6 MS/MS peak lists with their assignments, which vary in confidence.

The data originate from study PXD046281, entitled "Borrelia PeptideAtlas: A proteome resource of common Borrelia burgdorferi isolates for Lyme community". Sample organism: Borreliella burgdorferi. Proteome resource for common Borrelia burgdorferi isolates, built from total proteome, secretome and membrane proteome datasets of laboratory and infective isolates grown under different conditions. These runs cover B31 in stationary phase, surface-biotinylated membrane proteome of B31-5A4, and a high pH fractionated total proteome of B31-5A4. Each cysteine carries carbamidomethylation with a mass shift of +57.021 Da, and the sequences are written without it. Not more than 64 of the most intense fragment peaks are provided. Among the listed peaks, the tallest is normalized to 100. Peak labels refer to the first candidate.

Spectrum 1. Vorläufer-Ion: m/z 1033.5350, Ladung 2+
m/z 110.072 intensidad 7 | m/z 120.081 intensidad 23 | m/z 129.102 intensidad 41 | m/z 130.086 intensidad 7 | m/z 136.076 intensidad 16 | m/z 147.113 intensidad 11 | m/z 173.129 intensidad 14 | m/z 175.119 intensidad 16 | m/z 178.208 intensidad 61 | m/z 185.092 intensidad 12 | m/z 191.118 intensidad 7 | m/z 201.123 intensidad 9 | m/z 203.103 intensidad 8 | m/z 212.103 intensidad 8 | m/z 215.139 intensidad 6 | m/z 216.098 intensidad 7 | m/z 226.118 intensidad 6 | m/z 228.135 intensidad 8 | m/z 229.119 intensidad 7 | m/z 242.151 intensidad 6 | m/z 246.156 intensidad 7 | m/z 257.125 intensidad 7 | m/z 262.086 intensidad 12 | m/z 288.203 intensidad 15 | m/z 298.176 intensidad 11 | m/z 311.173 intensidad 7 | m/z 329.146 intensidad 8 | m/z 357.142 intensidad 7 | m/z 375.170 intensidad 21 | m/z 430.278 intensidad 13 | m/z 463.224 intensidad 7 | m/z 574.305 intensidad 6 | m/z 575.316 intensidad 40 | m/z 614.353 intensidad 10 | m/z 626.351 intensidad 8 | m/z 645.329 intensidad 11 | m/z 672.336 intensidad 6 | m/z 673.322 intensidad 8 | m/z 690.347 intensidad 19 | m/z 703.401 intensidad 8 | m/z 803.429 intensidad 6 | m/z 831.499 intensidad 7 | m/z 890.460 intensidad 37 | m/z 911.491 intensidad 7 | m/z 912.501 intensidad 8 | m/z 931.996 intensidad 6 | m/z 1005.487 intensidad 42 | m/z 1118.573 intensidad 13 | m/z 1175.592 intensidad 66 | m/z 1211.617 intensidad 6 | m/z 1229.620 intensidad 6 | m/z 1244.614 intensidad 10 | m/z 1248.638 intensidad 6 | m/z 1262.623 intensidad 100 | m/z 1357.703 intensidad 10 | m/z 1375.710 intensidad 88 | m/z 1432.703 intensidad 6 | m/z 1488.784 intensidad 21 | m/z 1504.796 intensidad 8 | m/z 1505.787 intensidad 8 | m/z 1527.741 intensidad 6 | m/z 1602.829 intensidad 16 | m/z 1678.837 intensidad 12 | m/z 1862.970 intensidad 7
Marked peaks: 173.13 (int(LS-CO)); 175.12 (y1); 185.09 (b2-H2O); 201.12 (int(LS)); 203.10 (b2); 215.14 (int(TL)); 228.14 (int(NL)); 229.12 (int(ID)); 262.09 (int(M[+15.9949]N)); 288.20 (y2); 298.18 (b3-H2O); 375.17 (int(LM[+15.9949]N)); 463.22 (b4); 575.32 (y5); 626.35 (b6-CH4SO); 672.34 (b6-H2O); 673.32 (b6-NH3); 690.35 (b6); 803.43 (b7); 890.46 (b8); 932.00 (y17(2+)); 1005.49 (y9); 1118.57 (y10); 1175.59 (b11); 1244.61 (b12-H2O); 1262.62 (b12); 1357.70 (b13-H2O); 1375.71 (b13); 1488.78 (y14); 1602.83 (y15); 1862.97 (y17)
Putative peptide: TTLM[+15.9949]NLLSGIDSLDTGEIR isolated at M+1 (99%)
Backbone bonds with an ion: 14 of 18 | Precursor neutral mass: 2065.055 Da (M+1 peak)

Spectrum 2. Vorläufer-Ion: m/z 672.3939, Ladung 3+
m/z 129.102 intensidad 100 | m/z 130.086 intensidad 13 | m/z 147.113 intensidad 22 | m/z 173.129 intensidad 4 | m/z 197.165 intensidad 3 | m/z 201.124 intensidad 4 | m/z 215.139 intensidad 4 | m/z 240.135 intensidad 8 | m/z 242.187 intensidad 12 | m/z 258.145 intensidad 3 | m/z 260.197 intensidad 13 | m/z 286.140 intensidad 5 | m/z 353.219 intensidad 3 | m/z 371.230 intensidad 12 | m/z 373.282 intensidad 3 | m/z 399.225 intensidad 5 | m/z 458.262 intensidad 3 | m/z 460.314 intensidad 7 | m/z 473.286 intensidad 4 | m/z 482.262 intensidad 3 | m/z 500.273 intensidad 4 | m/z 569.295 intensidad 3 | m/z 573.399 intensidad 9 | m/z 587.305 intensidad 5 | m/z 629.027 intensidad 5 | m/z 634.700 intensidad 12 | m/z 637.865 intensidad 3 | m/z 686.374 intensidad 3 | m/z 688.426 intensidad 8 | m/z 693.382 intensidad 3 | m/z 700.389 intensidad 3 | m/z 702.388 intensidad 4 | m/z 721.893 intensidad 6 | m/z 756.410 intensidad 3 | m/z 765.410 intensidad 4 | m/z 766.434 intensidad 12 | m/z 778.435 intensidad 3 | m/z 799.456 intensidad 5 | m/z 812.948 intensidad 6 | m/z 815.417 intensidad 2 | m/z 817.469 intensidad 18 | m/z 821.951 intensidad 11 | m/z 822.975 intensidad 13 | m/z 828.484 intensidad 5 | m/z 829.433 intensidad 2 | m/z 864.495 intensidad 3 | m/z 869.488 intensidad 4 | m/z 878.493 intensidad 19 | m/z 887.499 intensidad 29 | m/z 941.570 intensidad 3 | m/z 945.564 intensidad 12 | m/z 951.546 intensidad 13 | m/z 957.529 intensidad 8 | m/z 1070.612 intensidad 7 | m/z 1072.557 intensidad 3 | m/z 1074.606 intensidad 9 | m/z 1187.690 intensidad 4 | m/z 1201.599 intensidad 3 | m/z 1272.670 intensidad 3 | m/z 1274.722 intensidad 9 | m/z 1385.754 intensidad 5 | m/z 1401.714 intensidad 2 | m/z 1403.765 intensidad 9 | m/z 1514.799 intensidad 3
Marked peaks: no ion series assigned
Putative peptide: not identified
Precursor neutral mass: 2014.160 Da

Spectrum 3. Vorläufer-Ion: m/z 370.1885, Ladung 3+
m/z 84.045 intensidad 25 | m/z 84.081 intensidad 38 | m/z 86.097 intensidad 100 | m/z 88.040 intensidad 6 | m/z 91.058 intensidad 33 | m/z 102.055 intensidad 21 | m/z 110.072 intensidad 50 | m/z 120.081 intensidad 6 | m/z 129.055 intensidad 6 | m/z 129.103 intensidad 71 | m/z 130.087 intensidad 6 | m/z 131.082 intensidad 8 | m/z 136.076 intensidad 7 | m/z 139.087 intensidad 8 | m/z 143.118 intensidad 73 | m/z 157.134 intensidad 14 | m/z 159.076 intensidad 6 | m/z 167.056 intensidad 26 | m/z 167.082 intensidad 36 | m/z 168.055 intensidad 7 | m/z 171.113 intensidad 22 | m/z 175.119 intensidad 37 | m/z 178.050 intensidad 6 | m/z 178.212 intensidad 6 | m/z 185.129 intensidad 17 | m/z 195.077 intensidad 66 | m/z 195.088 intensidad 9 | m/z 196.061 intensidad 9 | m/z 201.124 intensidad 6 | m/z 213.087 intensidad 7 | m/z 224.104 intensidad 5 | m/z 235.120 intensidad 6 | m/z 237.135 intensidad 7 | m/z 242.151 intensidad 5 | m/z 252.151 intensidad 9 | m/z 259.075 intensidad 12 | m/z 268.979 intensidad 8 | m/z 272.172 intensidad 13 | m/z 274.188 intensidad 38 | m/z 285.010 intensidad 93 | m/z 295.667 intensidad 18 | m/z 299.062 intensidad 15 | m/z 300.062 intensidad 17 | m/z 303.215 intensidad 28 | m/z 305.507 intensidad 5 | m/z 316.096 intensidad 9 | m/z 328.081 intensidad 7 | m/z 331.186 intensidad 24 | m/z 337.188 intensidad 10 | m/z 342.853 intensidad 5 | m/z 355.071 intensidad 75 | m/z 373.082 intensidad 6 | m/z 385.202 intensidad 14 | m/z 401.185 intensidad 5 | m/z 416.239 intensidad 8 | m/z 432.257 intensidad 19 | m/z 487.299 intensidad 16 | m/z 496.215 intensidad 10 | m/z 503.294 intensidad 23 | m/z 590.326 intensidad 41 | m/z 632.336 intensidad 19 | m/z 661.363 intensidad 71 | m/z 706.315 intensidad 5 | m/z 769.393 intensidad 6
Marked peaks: 84.05 (immonium E-H2O); 84.08 (immonium K-NH3); 86.10 (immonium L/I); 102.06 (a1); 175.12 (y1); 213.09 (b2-CH4SO); 242.15 (int(GIA)); 252.15 (y4(2+)); 259.08 (b2-H2O); 295.67 (y5(2+)); 303.22 (y2); 316.10 (b3-H2O); 331.19 (y6(2+)); 416.24 (y8(2+)); 432.26 (y3); 503.29 (y4); 590.33 (y5); 661.36 (y6)
Putative peptide: EM[+15.9949]GIASAEKR isolated at M+1 (99%)
Backbone bonds with an ion: 7 of 9 | Precursor neutral mass: 1107.544 Da (M+1 peak)

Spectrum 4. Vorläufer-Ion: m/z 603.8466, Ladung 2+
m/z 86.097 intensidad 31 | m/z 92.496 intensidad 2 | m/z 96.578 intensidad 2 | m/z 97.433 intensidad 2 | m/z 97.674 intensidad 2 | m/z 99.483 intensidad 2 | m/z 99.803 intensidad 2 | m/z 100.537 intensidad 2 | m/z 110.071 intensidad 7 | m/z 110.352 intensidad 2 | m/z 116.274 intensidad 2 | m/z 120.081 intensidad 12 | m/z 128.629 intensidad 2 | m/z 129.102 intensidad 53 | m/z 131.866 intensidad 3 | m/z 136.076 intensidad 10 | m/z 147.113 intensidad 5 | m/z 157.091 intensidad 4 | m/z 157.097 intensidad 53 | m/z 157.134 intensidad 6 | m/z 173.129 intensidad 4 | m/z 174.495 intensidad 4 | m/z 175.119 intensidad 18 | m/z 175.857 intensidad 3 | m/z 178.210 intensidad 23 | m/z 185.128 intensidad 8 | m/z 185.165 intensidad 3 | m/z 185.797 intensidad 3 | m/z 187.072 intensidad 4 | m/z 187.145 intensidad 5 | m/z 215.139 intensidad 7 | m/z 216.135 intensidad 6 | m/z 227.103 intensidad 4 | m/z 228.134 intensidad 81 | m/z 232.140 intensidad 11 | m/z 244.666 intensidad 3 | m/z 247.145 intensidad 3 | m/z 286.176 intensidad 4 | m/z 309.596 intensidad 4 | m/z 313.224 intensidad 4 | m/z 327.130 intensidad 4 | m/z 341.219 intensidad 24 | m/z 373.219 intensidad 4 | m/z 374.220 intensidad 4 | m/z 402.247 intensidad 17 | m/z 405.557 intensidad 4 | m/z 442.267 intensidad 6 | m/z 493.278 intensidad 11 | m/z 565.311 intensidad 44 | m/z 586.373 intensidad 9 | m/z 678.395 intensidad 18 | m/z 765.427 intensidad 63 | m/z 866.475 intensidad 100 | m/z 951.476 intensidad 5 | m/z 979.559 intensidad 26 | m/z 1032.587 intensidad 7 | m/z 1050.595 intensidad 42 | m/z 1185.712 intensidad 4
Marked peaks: 86.10 (immonium L/I); 136.08 (immonium Y); 157.13 (int(AL-CO)); 175.12 (y1); 185.13 (int(AL)); 187.15 (int(LT-CO)); 215.14 (int(LT)); 228.13 (int(GIG)); 232.14 (y2); 286.18 (int(ALT)); 402.25 (y4); 565.31 (y5); 678.40 (y6); 765.43 (y7); 866.48 (y8); 979.56 (y9); 1032.59 (y10-H2O); 1050.60 (y10)
Putative peptide: [+42.0106]-IALTSIYGIGR isolated at M+1 (99%)
Backbone bonds with an ion: 9 of 10 | Precursor neutral mass: 1205.679 Da (M+1 peak)

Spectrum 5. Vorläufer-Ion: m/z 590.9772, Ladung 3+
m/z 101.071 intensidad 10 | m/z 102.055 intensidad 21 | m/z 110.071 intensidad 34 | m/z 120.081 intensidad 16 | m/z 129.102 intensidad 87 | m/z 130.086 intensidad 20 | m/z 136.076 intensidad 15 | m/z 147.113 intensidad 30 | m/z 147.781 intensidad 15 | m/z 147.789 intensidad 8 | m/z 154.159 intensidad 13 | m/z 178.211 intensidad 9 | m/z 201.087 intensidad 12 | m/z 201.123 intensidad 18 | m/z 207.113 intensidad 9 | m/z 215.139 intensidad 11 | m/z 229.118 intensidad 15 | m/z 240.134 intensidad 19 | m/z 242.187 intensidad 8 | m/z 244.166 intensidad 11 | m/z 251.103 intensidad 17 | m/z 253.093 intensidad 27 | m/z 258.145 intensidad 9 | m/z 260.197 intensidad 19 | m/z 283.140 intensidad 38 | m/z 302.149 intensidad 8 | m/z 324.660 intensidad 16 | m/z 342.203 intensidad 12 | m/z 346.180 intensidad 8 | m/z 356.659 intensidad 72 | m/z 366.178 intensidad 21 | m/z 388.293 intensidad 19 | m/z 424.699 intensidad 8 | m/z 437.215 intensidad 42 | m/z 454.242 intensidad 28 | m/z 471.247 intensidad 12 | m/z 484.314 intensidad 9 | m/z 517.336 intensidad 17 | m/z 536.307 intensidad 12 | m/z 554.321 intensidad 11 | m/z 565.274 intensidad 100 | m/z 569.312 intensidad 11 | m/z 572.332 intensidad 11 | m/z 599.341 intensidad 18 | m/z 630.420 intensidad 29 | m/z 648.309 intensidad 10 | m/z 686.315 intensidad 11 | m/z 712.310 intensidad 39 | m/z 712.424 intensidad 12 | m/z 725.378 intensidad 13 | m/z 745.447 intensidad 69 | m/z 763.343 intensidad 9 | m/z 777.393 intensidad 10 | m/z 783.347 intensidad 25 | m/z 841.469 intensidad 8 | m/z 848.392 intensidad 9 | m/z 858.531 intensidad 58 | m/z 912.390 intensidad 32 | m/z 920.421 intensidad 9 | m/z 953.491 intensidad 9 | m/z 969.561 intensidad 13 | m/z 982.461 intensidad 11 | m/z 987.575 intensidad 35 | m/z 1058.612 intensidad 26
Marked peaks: 101.07 (immonium Q); 102.06 (immonium E); 110.07 (immonium H); 129.10 (y1-H2O); 130.09 (y1-NH3); 147.11 (y1); 201.09 (int(AE)); 201.12 (int(DL-CO)); 229.12 (int(DL)); 240.13 (int(EK-H2O)); 242.19 (y2-H2O); 253.09 (b2); 258.15 (int(EK)); 260.20 (y2); 283.14 (b5(2+)); 342.20 (int(IDL)); 356.66 (b6(2+)); 366.18 (b3); 388.29 (y3); 437.22 (b4); 471.25 (int(EIDL)); 484.31 (int(LEKI)); 517.34 (y4); 565.27 (b5); 569.31 (p-CH4SO(3+)); 630.42 (y5); 648.31 (b6-CH4SO); 712.31 (b6); 745.45 (y6); 783.35 (b7); 848.39 (b8-CH4SO); 858.53 (y7); 912.39 (b8); 969.56 (y8-H2O); 987.58 (y8); 1058.61 (y9)
Putative peptide: HDLAQM[+15.9949]AEIDLEKIK isolated at M+1 (99%)
Backbone bonds with an ion: 13 of 14 | Precursor neutral mass: 1769.910 Da (M+1 peak)

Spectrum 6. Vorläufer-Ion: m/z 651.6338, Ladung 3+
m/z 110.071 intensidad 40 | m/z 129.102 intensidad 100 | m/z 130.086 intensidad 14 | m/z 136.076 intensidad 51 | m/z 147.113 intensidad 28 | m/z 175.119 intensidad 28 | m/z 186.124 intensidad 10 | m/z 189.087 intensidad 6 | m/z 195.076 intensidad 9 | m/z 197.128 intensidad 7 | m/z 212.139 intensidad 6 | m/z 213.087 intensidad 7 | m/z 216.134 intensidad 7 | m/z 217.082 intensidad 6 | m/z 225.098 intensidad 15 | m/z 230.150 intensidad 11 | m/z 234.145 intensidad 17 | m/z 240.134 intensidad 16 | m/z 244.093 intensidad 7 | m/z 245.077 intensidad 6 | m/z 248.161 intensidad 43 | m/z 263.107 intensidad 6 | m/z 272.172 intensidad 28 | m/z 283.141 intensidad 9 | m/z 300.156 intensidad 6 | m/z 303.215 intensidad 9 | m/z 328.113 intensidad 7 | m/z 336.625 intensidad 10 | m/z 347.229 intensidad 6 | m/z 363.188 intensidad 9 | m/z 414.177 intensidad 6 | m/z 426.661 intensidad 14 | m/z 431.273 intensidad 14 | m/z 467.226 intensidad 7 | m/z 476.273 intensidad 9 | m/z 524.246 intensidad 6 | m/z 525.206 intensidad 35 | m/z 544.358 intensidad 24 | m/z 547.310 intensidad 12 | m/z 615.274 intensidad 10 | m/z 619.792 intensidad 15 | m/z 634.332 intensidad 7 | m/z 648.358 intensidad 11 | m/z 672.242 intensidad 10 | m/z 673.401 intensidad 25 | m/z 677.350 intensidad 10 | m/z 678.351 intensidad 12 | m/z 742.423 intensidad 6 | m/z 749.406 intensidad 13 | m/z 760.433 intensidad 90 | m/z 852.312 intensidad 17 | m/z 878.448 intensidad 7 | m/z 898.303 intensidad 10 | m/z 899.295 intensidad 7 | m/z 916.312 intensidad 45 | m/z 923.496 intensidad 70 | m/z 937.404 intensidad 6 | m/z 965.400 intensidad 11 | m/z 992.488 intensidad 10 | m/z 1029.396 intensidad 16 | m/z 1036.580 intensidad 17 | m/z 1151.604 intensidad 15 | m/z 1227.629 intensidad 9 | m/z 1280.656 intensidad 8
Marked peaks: 110.07 (immonium H); 136.08 (immonium Y); 175.12 (y1); 189.09 (int(SE-CO)); 217.08 (int(SE)); 225.10 (b2); 245.08 (int(ED)); 263.11 (b5(2+)); 303.22 (y2); 328.11 (b6-NH3(2+)); 336.63 (b6(2+)); 431.27 (y3); 525.21 (b5); 544.36 (y4); 672.24 (b6); 673.40 (y5); 742.42 (y6-H2O); 760.43 (y6); 852.31 (b8-CH4SO); 898.30 (b8-H2O); 899.30 (b8-H2O+i); 916.31 (b8); 923.50 (y7); 965.40 (b9-CH4SO); 1029.40 (b9); 1036.58 (y8); 1151.60 (y9); 1280.66 (y10)
Putative peptide: HSDGQM[+15.9949]EDLYSEIQKR isolated at M+1 (99%)
Backbone bonds with an ion: 12 of 15 | Precursor neutral mass: 1951.880 Da (M+1 peak)